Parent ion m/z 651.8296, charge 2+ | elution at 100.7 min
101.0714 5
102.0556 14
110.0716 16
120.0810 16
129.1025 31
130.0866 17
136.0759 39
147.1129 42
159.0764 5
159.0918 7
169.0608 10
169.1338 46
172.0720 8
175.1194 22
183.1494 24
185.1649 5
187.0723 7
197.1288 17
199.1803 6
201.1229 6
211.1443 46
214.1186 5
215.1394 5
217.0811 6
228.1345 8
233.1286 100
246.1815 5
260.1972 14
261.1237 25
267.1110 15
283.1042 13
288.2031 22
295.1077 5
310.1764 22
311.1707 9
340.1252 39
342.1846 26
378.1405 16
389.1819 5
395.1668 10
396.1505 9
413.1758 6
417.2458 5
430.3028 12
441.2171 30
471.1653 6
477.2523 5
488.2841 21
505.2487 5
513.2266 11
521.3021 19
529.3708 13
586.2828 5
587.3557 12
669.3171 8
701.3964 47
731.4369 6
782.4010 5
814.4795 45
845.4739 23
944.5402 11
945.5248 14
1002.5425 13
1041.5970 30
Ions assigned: y1 +R at 175.1194 | y2 +L at 288.2031 | y3 +E at 417.2458 | y4 +A at 488.2841 | y5 +V at 587.3557 | y6 +N at 701.3964 | y7 +I at 814.4795 | y8 +M at 945.5248 | y9 +G at 1002.5425 | b2 +EG at 187.0723 | b2-18 at 169.0608 | b3-18 at 283.1042 | b4-18 at 340.1252 | b5-18 at 471.1653 | a1 at 102.0556 | a2 at 159.0764
Proposed sequence: EGNGMINVAELR (confidence 99%)
PTMs: none
Monoisotopic mass: 1301.6398 Da
Precursor mass error: +3.7 ppm
Protein: Myosin-2 essential light chain (mlc-5, Q9XVI9)
Residues: 90-101
Order taken from the database: E1-G2

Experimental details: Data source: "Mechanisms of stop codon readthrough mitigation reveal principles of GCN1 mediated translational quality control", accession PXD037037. Species listed for the study: Caenorhabditis elegans and Homo sapiens. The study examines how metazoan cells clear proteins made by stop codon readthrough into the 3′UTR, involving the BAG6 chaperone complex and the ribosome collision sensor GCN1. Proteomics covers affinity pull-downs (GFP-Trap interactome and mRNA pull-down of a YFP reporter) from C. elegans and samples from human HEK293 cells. The digest was prepared with trypsin. The fragmentation method was HCD, and the measurements were made on Q Exactive HF.